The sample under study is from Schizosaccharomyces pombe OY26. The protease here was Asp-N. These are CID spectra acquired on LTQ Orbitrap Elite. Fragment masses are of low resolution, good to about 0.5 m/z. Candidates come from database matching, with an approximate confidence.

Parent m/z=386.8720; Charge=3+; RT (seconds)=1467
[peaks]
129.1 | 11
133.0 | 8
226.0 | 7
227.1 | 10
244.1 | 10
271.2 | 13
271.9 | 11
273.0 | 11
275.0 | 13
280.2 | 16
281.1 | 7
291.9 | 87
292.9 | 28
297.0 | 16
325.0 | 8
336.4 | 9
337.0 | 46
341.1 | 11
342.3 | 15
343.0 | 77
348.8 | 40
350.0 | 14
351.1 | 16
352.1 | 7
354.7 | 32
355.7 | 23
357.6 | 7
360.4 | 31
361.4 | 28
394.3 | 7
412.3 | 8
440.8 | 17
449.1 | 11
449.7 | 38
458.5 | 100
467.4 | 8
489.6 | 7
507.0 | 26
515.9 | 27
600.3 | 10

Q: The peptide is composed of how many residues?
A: The peptide is 9 residues long.

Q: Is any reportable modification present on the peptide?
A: No, none to report.

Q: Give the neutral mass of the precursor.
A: The value is 1157.594 Da, the product of (m/z − 1.00728) and 3.

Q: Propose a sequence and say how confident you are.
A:
1) DQAREFHKK, 99%

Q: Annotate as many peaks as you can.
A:
- y1-H2O, 129.1
- b2-H2O, 226.0
- b2-NH3 or b4-H2O++, 227.1
- b2, 244.1
- y4++, 280.2
- y8+++, 348.8
- y3-H2O, 394.3
- y3, 412.3
- y7++, 458.5
- b8++, 507.0
- b5, 600.3

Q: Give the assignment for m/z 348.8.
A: Peak m/z 348.8 -> y8+++: the last 8 residues (QAREFHKK), charge 3+.